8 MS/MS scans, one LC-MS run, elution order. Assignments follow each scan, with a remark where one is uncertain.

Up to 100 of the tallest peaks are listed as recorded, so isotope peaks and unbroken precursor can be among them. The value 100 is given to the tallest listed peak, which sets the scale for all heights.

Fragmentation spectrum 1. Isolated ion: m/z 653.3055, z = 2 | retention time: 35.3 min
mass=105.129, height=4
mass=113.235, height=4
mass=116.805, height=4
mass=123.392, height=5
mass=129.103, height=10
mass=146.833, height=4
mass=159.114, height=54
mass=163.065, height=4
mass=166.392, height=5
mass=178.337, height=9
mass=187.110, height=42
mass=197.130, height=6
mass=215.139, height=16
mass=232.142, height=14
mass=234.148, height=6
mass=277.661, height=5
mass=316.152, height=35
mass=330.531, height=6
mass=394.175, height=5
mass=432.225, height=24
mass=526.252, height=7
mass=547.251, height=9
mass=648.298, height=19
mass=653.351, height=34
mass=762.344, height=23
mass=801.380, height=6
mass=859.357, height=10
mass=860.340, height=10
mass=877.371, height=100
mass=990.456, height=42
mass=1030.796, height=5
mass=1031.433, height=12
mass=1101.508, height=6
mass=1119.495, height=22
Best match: SVEIN(deam)NTDAEGR
Certainty: 98%
Mods: deamidation on N5; Molecular formula: C51H84N16O24; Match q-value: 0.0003
Ions assigned: 159.114 = a2, 187.110 = b2, 232.142 = y2, 316.152 = b3, 432.225 = y4, 526.252 = b5-H2O, 547.251 = y5, 648.298 = y6, 762.344 = y7, 859.357 = y8-H2O, 860.340 = y8-NH3, 877.371 = y8, 990.456 = y9, 1119.495 = y10

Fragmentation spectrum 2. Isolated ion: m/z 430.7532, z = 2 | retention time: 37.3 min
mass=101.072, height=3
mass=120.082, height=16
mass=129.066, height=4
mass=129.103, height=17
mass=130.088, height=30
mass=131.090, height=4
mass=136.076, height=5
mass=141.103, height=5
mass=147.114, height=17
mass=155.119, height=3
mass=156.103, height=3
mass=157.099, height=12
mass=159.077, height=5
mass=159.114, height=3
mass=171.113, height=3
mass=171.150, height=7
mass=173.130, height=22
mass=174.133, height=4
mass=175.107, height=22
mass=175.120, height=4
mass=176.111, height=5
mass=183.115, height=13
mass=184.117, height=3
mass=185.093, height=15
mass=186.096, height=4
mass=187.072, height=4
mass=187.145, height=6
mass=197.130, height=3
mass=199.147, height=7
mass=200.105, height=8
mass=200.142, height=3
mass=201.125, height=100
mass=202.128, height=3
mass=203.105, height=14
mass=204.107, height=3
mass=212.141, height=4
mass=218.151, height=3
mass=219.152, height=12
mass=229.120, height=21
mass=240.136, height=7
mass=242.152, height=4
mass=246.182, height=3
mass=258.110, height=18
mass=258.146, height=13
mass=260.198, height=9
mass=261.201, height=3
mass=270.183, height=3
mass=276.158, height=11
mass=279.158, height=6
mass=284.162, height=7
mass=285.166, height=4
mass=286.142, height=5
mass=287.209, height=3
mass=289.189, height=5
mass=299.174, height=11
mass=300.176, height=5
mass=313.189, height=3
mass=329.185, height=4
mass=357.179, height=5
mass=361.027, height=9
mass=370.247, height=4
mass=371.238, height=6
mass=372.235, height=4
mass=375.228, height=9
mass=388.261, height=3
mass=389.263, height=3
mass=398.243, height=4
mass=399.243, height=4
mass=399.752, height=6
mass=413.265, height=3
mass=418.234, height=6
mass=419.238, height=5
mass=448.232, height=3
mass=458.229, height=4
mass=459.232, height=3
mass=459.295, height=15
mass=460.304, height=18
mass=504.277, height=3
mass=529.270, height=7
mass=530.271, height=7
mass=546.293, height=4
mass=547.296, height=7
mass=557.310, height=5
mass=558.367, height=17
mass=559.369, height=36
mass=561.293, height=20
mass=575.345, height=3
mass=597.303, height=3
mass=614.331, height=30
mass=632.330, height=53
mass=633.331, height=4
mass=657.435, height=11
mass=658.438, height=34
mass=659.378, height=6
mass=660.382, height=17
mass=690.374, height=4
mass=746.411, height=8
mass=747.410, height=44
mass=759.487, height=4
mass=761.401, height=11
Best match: LSLQEAAK with an M+1 precursor
Certainty: 99%
Mods: none; Molecular formula: C37H66N10O13; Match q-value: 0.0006
Ions assigned: 101.072 = immonium Q, 129.103 = y1-H2O, 130.088 = y1-NH3, 131.090 = y1-NH3 isotope, 147.114 = y1, 173.130 = a2, 174.133 = a2 isotope, 183.115 = b2-H2O, 184.117 = b2-H2O isotope, 200.142 = y2-H2O, 201.125 = b2, 202.128 = b2 isotope, 218.151 = y2, 289.189 = y3, 329.185 = int SLQ, 418.234 = y4, 458.229 = int SLQE, 529.270 = y5-NH3, 530.271 = y5-NH3 isotope, 546.293 = y5, 547.296 = y5 isotope, 659.378 = y6, 660.382 = y6 isotope, 746.411 = y7, 747.410 = y7 isotope

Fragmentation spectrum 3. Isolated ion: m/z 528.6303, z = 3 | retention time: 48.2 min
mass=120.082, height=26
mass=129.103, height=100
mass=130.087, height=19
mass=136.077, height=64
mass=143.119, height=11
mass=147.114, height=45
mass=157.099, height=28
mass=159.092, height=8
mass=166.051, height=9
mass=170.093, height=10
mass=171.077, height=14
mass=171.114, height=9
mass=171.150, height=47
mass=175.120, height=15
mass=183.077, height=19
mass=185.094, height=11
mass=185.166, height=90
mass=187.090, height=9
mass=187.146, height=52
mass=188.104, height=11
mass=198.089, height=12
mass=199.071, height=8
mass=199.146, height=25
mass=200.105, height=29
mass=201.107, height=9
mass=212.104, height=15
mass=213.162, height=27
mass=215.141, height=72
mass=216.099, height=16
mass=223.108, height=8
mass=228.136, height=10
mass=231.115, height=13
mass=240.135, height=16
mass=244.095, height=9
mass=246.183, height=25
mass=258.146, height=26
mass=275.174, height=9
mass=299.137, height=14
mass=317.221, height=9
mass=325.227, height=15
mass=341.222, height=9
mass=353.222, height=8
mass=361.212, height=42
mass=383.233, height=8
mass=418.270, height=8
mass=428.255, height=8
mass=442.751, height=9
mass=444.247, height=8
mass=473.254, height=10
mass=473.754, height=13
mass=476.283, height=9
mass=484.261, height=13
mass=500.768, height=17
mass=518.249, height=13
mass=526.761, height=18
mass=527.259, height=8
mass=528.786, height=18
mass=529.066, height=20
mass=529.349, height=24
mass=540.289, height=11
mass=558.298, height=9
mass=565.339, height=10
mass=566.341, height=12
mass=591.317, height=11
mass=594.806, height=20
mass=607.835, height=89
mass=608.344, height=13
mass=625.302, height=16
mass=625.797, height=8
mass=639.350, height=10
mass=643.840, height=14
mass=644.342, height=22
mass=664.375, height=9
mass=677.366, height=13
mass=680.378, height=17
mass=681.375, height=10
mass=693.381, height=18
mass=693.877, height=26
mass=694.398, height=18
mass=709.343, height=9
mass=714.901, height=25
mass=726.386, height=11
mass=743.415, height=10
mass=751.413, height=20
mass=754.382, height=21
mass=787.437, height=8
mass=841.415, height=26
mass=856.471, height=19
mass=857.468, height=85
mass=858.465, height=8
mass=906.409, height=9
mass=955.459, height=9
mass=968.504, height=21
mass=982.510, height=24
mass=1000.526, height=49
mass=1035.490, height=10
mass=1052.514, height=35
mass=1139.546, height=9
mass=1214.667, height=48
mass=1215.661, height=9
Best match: VVVVGANH(cam)AGTSFIR
Certainty: 40%
Ions assigned: 120.082 = immonium F, 171.150 = a2, 175.120 = y1, 199.146 = b2, 444.247 = b9-NH3++, 473.254 = y8++, 643.840 = y12++, 644.342 = y12++ isotope, 680.378 = y6, 693.381 = y13++, 693.877 = y13++ isotope, 751.413 = y7

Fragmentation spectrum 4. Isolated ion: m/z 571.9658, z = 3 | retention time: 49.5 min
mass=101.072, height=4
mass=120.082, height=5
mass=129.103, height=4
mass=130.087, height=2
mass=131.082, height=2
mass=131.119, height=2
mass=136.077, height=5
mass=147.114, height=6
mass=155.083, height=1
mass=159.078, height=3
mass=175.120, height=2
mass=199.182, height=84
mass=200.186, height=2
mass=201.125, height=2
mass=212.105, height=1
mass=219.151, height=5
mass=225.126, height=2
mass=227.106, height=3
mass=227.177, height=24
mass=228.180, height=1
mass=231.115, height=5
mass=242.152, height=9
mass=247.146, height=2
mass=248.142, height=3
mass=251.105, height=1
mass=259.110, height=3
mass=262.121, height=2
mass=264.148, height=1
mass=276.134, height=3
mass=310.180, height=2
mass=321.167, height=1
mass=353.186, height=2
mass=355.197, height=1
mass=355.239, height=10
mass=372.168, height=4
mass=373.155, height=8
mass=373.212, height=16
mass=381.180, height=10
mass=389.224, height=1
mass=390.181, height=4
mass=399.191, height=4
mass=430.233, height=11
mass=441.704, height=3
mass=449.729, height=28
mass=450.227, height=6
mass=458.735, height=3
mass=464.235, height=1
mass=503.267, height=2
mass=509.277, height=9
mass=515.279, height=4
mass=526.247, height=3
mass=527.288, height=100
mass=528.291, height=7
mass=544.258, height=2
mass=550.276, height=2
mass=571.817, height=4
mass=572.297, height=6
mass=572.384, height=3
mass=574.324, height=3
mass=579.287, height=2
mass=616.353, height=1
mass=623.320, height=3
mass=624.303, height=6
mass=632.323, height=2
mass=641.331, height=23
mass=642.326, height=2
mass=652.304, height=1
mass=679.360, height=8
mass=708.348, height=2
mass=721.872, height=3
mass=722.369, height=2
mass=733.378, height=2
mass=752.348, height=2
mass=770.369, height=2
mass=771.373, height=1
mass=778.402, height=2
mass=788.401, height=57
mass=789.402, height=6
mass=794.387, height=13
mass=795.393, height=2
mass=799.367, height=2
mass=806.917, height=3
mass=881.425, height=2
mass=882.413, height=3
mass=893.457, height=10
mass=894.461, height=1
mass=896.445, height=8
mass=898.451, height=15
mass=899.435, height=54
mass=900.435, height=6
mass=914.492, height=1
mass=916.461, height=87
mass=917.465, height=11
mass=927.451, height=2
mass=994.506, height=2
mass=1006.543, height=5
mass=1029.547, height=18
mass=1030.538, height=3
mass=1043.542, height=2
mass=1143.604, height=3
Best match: TGLNNAHLVN(deam)GGNIYR
Certainty: 80%
Lower-ranked matches: TGLNNAHLVNGGN(deam)IYR, 5%
Ions assigned, taking the likeliest candidate: 131.082 = a2, 136.077 = immonium Y, 159.078 = b2, 175.120 = y1, 632.323 = b13++, 679.360 = y6, 708.348 = b7, 721.872 = y13++, 722.369 = y13++ isotope, 778.402 = y14++, 794.387 = y7, 795.393 = y7 isotope, 806.917 = y15++, 893.457 = y8, 894.461 = y8 isotope, 1006.543 = y9, 1143.604 = y10

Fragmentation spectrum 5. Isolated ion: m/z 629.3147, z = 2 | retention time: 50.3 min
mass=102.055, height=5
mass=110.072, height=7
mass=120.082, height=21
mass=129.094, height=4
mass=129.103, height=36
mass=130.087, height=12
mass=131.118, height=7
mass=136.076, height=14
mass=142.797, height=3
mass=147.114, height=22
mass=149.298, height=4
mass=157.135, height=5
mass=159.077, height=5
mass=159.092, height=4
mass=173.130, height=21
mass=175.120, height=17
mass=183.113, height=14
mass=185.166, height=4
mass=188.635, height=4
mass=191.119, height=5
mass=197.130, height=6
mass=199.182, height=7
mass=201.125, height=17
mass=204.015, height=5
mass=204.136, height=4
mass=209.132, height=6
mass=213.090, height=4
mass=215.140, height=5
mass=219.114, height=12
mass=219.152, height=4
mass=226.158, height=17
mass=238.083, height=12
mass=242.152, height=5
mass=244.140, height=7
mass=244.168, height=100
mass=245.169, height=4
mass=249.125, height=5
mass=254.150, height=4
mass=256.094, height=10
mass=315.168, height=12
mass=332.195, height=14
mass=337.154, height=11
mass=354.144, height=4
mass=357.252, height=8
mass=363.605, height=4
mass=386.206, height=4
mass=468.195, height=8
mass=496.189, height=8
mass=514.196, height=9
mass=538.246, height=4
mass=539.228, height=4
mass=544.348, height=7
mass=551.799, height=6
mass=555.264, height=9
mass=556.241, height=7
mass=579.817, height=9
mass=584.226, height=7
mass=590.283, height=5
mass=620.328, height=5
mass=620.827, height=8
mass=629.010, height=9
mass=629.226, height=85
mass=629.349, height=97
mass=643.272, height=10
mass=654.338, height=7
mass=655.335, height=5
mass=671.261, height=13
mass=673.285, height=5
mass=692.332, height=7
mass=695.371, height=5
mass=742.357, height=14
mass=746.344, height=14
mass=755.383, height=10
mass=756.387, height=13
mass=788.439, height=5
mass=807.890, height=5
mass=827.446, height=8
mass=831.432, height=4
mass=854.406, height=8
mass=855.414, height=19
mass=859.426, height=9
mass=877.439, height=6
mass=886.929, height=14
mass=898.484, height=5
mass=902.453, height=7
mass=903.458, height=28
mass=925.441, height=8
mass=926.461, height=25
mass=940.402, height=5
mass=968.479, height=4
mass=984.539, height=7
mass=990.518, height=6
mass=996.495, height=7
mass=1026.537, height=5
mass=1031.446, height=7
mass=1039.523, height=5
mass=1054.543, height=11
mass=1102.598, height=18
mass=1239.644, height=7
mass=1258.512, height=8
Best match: FAIAYTEENAK with an M+1 precursor
Certainty: 75%
Ions assigned: 102.055 = immonium E, 120.082 = immonium F, 129.103 = y1-H2O, 130.087 = y1-NH3, 136.076 = immonium Y, 147.114 = y1, 191.119 = a2, 201.125 = y2-NH3, 219.114 = b2, 315.168 = y3-NH3, 332.195 = b3, 590.283 = y5, 854.406 = y7, 855.414 = y7 isotope, 925.441 = b8

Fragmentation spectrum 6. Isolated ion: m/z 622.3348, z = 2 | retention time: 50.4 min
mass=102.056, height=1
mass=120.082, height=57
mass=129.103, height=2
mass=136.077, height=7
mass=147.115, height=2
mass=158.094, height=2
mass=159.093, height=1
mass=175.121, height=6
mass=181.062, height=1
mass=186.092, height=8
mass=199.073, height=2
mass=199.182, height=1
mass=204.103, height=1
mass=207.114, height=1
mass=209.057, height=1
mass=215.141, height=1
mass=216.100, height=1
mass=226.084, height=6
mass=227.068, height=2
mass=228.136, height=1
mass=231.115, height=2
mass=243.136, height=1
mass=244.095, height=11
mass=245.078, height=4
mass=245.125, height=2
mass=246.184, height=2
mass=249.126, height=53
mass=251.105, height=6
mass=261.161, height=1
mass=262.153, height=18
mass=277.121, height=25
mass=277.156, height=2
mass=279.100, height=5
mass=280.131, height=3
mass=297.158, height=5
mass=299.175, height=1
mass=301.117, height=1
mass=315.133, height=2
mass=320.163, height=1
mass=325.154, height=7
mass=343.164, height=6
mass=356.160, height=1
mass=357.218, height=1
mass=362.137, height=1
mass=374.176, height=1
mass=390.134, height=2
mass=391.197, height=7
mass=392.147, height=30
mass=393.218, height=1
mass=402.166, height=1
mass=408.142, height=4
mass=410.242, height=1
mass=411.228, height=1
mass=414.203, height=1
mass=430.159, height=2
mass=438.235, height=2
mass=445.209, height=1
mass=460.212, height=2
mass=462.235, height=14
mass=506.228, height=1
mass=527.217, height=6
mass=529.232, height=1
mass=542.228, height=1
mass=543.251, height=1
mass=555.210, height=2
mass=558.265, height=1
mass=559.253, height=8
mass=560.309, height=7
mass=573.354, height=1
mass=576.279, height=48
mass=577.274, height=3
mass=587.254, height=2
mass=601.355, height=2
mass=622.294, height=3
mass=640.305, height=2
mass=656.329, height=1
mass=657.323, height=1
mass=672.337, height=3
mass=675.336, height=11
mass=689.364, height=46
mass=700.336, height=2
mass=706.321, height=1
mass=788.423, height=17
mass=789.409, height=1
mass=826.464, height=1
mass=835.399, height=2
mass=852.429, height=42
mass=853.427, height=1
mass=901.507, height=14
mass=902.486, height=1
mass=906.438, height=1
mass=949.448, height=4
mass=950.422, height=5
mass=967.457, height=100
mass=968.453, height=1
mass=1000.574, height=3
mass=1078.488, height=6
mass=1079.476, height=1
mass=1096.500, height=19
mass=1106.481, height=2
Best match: QN(deam)VLLDGQEVK
Certainty: 60%
Lower-ranked matches: Q(deam)NVLLDGQEVK, 30%
Ions assigned, taking the likeliest candidate: 102.056 = immonium E, 129.103 = y1-H2O, 147.115 = y1, 216.100 = a2, 226.084 = b2-H2O, 227.068 = b2-NH3, 244.095 = b2, 246.184 = y2, 325.154 = b3-H2O, 343.164 = b3, 357.218 = y3-H2O, 438.235 = b4-H2O, 560.309 = y5, 657.323 = y6-H2O, 675.336 = y6, 788.423 = y7, 901.507 = y8, 1000.574 = y9

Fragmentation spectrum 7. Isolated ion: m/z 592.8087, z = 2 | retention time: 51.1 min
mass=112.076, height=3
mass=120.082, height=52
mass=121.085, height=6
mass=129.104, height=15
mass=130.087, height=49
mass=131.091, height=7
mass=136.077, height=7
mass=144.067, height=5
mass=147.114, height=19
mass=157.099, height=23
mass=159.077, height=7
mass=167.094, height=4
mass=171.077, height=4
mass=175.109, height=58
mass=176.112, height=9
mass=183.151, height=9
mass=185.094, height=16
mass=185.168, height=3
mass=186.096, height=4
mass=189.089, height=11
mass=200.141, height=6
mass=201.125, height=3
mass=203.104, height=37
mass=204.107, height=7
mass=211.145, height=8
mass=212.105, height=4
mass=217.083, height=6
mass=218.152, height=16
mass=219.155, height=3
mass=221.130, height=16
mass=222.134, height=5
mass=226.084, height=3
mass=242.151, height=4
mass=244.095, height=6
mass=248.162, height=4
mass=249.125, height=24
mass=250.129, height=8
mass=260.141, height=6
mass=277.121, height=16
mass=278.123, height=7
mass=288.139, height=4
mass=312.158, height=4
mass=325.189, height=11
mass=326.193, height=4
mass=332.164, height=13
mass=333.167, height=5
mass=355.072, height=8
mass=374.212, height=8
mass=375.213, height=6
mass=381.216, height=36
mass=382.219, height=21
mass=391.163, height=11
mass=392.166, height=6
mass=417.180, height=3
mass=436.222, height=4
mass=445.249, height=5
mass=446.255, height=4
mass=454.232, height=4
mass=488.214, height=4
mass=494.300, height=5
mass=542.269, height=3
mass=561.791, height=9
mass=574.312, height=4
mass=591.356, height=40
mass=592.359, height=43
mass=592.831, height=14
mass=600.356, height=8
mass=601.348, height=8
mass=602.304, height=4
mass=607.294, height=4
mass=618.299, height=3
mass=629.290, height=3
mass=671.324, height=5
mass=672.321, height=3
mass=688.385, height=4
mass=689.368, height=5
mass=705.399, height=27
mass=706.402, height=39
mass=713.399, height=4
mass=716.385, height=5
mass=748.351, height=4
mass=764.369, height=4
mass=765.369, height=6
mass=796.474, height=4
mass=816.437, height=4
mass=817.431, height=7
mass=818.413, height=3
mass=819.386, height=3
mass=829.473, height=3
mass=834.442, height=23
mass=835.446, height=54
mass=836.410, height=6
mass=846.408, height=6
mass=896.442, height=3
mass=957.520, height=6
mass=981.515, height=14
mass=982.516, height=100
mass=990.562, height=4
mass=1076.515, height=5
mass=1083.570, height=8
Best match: TTFENPIYAK with an M+1 precursor
Certainty: 99%
Mods: none; Molecular formula: C55H82N12O17; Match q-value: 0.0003
Ions assigned: 120.082 = immonium F, 121.085 = immonium F isotope, 129.104 = y1-H2O, 130.087 = y1-NH3, 131.091 = y1-NH3 isotope, 136.077 = immonium Y, 147.114 = y1, 175.109 = a2, 176.112 = a2 isotope, 185.094 = b2-H2O, 186.096 = b2-H2O isotope, 200.141 = y2-H2O, 201.125 = y2-NH3, 203.104 = b2, 204.107 = b2 isotope, 218.152 = y2, 219.155 = y2 isotope, 325.189 = int NPI, 326.193 = int NPI isotope, 332.164 = b3-H2O, 333.167 = b3-H2O isotope, 374.212 = int PIY, 381.216 = y3, 391.163 = int FEN, 392.166 = int FEN isotope, 445.249 = int PIYA, 454.232 = int ENPI, 494.300 = y4, 705.399 = y6, 706.402 = y6 isotope, 816.437 = y7-H2O, 834.442 = y7, 835.446 = y7 isotope, 981.515 = y8, 982.516 = y8 isotope

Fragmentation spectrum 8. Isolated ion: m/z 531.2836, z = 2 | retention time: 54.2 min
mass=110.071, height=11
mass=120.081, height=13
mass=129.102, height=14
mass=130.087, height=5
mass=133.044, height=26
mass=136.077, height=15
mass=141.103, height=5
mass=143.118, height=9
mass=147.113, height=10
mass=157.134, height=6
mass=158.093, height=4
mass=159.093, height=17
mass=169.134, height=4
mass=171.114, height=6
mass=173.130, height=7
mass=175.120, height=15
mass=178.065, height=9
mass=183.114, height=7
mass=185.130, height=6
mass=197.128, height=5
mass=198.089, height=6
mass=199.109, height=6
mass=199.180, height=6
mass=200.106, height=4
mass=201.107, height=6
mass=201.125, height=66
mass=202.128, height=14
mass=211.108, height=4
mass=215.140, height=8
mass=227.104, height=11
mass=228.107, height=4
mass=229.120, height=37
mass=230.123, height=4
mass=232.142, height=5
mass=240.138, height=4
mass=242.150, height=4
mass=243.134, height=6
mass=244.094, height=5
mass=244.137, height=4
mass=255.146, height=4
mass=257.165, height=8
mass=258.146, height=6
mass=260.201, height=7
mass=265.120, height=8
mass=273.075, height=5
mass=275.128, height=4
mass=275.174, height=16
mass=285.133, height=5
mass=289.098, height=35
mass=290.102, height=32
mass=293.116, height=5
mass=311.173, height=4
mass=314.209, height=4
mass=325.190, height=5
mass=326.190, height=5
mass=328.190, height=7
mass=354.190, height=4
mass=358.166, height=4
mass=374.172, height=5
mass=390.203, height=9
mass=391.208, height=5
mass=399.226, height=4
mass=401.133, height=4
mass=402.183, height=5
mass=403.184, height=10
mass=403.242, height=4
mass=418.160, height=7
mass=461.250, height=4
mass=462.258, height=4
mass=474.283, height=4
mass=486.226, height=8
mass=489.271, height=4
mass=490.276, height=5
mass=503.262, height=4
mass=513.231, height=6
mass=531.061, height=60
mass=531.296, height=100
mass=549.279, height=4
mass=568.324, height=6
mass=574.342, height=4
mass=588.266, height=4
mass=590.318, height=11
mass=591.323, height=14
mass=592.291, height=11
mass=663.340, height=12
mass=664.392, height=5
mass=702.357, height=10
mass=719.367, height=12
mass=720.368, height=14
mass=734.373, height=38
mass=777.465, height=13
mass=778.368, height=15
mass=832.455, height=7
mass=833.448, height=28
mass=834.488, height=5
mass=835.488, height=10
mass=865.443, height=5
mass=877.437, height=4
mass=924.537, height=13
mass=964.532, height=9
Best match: (fo)-SLVANSSDLK
Certainty: 85%
Mods: formylation on the N-terminus; Molecular formula: C44H76N12O18; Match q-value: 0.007
Ions assigned: 129.102 = y1-H2O, 130.087 = y1-NH3, 147.113 = y1, 201.125 = a2, 202.128 = a2 isotope, 211.108 = b2-H2O, 229.120 = b2, 230.123 = b2 isotope, 260.201 = y2, 290.102 = int SSD, 328.190 = b3, 399.226 = b4, 403.184 = int SSDL, 462.258 = y4, 549.279 = y5, 663.340 = y6, 734.373 = y7, 833.448 = y8

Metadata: The sample was digested using trypsin. Run on Orbitrap Fusion Lumos, fragmented with HCD.